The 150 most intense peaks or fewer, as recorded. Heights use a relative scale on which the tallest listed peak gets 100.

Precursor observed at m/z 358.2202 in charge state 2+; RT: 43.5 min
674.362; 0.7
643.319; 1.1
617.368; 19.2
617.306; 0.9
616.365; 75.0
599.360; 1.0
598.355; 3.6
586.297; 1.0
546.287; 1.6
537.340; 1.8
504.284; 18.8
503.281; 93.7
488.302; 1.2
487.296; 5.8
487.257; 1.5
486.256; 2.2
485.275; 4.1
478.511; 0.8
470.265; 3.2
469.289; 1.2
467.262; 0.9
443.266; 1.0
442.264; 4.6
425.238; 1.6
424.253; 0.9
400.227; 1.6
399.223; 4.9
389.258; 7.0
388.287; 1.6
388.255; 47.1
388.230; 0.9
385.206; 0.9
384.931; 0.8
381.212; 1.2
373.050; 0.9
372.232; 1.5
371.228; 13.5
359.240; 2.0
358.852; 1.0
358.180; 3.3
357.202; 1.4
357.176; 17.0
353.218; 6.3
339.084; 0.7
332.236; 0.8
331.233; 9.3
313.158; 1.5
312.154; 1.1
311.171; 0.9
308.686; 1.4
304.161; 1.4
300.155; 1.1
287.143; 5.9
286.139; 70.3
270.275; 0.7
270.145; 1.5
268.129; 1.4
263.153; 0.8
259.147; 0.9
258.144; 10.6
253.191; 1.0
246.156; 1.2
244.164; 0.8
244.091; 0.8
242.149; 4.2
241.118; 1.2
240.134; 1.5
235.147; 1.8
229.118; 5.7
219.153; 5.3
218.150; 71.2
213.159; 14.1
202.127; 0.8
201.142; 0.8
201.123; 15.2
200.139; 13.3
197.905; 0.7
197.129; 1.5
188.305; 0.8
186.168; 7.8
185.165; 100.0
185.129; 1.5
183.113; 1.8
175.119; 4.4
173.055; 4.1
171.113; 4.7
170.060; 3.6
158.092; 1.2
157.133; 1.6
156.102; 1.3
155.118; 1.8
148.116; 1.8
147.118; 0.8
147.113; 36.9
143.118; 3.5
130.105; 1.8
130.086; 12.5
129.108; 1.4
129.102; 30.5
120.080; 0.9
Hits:
1) VLDGLAK - 99%
Formula: C32H58N8O10 | Calculated mass: 714.4276 Da | Precursor error: -2.4 ppm | Intensity explained: 89% | Cleavages seen: 6 of 6 | Protein match: Uncharacterized protein (AXG93_638s1410, A0A176W6R4) | Position in protein: 81-87 | Neutral mass: 714.426 Da
Assigned peaks: 129.10 = y1-H2O, 130.09 = y1-NH3, 130.11 = y1-H2O isotope, 143.12 = int. GL-CO, 147.11 = y1, 148.12 = y1 isotope, 157.13 = int. LA-CO, 171.11 = int. GL, 173.06 = int. DG, 185.13 = int. LA, 185.17 = a2, 186.17 = a2 isotope, 200.14 = y2-H2O, 201.12 = y2-NH3, 201.14 = y2-H2O isotope, 202.13 = y2-NH3 isotope, 213.16 = b2, 218.15 = y2, 219.15 = y2 isotope, 229.12 = int. LD, 242.15 = int. GLA, 286.14 = int. LDG, 287.14 = int. LDG isotope, 308.69 = y6++, 331.23 = y3, 332.24 = y3 isotope, 357.18 = int. DGLA, 358.18 = int. DGLA isotope, 371.23 = y4-NH3, 372.23 = y4-NH3 isotope, 385.21 = b4, 388.26 = y4, 389.26 = y4 isotope, 399.22 = int. LDGL, 400.23 = int. LDGL isotope, 485.28 = y5-H2O, 486.26 = y5-NH3, 487.26 = y5-NH3 isotope, 503.28 = y5, 504.28 = y5 isotope, 598.36 = y6-H2O, 599.36 = y6-H2O isotope, 616.37 = y6, 617.37 = y6 isotope

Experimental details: organism=Marchantia polymorpha. Digested with trypsin. Note that the data were acquired on Orbitrap Exploris 480 with HCD fragmentation.